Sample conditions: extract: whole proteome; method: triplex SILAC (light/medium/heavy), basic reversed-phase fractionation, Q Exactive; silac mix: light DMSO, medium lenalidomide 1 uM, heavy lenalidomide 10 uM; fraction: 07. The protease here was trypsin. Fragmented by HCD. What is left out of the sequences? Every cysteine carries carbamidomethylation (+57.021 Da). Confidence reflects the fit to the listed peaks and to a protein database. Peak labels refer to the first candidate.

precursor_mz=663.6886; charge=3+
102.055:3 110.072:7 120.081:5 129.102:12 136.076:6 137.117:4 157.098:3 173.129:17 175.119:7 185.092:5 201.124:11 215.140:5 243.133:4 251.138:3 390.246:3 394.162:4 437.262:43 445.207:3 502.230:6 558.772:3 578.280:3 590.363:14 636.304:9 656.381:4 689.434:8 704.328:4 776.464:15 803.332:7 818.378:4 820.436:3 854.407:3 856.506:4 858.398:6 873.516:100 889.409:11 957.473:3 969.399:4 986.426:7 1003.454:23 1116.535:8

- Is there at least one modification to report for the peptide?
  No, nothing to report.

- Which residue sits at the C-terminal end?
  Arginine [R].

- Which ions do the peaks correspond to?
  873.52: y8, 437.26: y8^2+, 1003.45: b9, 173.13: a2, 776.46: y7, 590.36: y5, 889.41: b8, 201.12: b2, 1116.54: b10, 689.43: y6, 986.43: b9-NH3, 175.12: y1, 502.23: b9^2+, 185.09: internal PS, 704.33: b6, 818.38: b7, 102.06: E immonium, 445.21: b8^2+, 558.77: b10^2+, 157.10: internal PS-CO, 390.25: y3

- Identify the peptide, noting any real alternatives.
  SLDKMENANIPSVSLSKR, probability 0.99

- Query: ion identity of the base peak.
  m/z 873.516, ion y8, the last 8 residues (PSVSLSKR), charge 1+.

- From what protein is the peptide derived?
  Type II inositol 1,4,5-trisphosphate 5-phosphatase (INPP5B, P32019), residues 658 to 675.

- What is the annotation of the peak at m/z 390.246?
  m/z 390.246 is y3: the last 3 residues (SKR), charge 1+.

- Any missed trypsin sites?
  Missed cleavages: 2; C-terminal to K4 and K17.